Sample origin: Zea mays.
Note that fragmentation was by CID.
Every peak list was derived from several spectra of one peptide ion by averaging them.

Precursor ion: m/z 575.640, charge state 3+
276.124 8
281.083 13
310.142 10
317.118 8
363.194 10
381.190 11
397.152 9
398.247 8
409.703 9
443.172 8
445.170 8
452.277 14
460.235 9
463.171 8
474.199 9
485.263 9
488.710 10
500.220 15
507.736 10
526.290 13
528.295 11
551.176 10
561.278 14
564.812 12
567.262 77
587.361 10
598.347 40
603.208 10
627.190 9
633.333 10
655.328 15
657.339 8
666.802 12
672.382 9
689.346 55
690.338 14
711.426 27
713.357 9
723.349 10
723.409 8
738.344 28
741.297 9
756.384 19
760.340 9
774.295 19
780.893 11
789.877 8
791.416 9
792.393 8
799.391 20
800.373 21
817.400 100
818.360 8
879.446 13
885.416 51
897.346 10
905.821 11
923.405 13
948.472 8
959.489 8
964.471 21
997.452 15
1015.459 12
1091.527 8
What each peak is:
452.28	b(4)-NH3
485.26	b(8)++
507.74	y(8)++
526.29	y(4)
598.35	b(5)
655.33	y(5)
711.43	b(6)
756.38	y(6)
780.89	b(13)-H2O++
789.88	b(13)++
885.42	y(7)
997.45	y(8)-NH3
Likeliest peptide: KLNIELEETEEHIK (almost certain, 99%)
Mods: none
Monoisotopic mass: 1723.8992 Da
Intensity explained: 23%
Bonds covered: 7 of 13